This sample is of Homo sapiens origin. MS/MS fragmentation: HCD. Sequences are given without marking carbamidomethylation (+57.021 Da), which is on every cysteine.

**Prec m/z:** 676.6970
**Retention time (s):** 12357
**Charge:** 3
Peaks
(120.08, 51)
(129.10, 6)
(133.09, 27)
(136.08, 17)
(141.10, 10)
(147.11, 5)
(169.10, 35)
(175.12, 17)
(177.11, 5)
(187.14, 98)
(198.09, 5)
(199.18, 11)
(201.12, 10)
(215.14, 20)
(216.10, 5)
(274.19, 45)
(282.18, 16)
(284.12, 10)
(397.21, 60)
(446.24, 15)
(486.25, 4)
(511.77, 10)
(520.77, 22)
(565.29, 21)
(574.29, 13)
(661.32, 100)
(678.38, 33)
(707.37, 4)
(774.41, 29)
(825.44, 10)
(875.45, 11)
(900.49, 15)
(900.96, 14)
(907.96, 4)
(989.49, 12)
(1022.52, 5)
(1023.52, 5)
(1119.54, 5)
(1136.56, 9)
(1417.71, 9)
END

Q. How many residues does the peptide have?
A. Peptide length = 19 residues.

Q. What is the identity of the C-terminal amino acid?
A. R, that is, arginine.

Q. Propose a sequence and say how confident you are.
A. TIPAIDPALFNTISQGDVR, 0.99

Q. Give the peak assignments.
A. y1 = 175.12; y2 = 274.19; y4 = 446.24; y5 = 574.29; y6 = 661.32; y7 = 774.41; y8 = 875.45; y9 = 989.49; y10 = 1136.56; b2 = 215.14; y9-H2O++ = 486.25; y10-NH3 = 1119.54; a2 = 187.14; internal-PA-CO = 141.10; internal-PA = 169.10; internal-NT-H2O = 198.09; internal-IS = 201.12; internal-NT = 216.10; internal-IPA = 282.18; internal-DPA = 284.12; internal-PAID = 397.21; internal-PAIDPA = 565.29; immonium F = 120.08